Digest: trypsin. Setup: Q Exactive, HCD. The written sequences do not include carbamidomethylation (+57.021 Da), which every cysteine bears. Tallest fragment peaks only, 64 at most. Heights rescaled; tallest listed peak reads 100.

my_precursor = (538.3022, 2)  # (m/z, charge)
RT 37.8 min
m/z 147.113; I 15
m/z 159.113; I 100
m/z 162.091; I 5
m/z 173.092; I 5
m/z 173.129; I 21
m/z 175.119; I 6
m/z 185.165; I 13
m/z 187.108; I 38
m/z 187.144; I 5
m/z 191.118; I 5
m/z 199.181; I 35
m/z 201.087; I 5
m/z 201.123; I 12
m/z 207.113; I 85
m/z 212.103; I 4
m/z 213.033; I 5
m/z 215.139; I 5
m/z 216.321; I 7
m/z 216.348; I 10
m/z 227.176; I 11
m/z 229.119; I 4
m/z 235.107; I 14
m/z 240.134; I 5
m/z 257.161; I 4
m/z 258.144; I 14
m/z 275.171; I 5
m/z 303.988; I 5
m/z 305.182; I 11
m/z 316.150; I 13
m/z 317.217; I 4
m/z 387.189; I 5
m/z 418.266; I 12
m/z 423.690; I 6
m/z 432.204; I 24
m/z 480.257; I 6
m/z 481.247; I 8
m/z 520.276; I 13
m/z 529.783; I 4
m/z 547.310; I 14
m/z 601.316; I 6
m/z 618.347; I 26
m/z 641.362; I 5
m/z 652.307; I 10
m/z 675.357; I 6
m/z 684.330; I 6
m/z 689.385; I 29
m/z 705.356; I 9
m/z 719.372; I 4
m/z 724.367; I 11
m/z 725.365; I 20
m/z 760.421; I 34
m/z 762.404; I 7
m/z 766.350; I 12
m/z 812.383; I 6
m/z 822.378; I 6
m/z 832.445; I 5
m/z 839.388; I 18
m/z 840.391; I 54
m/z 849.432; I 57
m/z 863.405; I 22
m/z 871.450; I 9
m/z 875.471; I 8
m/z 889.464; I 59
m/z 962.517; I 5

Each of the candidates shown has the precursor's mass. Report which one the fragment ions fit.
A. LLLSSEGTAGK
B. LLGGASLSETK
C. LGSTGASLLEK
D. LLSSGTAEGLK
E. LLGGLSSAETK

Answer: D
Counting the matched b and y ions gives 5 for A, 4 for B, 3 for C, 7 for D and 4 for E.

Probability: 98%
Matched peaks:
- y1+, 147.113
- y3+, 317.217
- y6+, 618.347
- y8+, 762.404
- y9+, 849.432
- y10+, 962.517
- b2+, 227.176
- y6-NH3+, 601.316
- a2+, 199.181
Probably mixed in: SVEAAAELSAK [z=2] - b2+ 187.108, y3+ 305.182, b3+ 316.150, b4+ 387.189, y4+ 418.266, y5+ 547.310, y7+ 689.385, y8+ 760.421, y9+ 889.464